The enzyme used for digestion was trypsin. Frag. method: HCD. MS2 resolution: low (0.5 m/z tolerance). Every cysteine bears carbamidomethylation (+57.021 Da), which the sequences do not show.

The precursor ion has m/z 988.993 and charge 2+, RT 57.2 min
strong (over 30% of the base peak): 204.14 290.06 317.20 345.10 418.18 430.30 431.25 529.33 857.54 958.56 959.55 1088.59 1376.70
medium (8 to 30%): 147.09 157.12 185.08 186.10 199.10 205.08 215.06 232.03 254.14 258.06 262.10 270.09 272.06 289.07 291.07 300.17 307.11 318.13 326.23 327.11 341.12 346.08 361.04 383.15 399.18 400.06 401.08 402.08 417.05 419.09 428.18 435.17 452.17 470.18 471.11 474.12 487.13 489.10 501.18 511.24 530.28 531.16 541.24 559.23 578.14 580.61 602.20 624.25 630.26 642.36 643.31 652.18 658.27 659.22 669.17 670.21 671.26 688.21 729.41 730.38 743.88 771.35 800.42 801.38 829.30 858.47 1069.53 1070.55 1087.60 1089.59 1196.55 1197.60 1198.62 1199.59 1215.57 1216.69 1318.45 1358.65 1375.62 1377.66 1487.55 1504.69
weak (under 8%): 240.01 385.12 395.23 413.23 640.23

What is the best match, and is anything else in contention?
IACEQCQETGASLVLLGK
Match confidence: near certain, 99%

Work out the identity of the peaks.
204.14,y2
430.30,y4
317.20,y3
529.33,y5
345.10,b3
958.56,y10
857.54,y9
1087.60,y11
729.41,y7
642.36,y6
185.08,b2
147.09,y1
530.28,y5 iso1
1375.62,y13
800.42,y8
157.12,a2
602.20,b5
1318.45,b12-NH3
1198.62,y12-NH3
474.12,b4
300.17,y3-NH3
1215.57,y12
1070.55,y11-NH3
1358.65,y13-NH3
413.23,y4-NH3

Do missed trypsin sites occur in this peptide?
There are none.

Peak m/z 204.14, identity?
The m/z 204.14 peak is y2, meaning the last 2 residues (GK), charge 1+.

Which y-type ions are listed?
y1, y2, y3, y4, y5, y6, y7, y8, y9, y10, y11, y12 and y13.